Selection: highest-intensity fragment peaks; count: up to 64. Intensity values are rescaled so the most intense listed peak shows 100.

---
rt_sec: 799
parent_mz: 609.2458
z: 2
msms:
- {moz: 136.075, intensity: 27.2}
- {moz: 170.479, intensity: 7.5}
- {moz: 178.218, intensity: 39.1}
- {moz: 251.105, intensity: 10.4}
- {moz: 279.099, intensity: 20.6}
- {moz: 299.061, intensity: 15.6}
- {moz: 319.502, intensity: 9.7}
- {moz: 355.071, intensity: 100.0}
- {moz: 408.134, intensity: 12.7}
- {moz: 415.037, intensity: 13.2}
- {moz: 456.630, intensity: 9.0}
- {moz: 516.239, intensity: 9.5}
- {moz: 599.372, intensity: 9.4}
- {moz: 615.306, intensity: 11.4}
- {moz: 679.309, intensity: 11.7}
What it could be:
1) YDEMVEEM(ox)R | strong, 85%
PTMs: oxidation on M8
Elemental formula: C49H76N12O20S2
Backbone bonds with an ion: 3 of 8
Order taken from the database: Y1-D2, V5-R9
Marked peaks:
y5: 679.309
b2: 279.099
b3: 408.134
y4-CH4SO: 516.239
y5-CH4SO: 615.306
a2: 251.105
imm(Y): 136.075

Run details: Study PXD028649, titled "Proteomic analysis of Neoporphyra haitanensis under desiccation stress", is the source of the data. organism=Pyropia haitanensis. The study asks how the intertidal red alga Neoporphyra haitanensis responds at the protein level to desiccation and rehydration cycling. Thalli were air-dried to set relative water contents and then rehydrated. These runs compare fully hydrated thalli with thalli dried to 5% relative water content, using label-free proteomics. Freeze-dried thalli lysed in SDT buffer, acetone-precipitated, trypsin-digested, desalted; peptides fractionated and analysed by nano-LC (Easy-nLC 1200, PepMap C18) MS/MS on an Orbitrap Fusion Lumos; label-free quantification. Recorded for this sample: material: thalli; treatment: desiccation to 5% relative water content. The peptides result from digestion with trypsin. Run on Orbitrap Fusion Lumos, fragmented with HCD.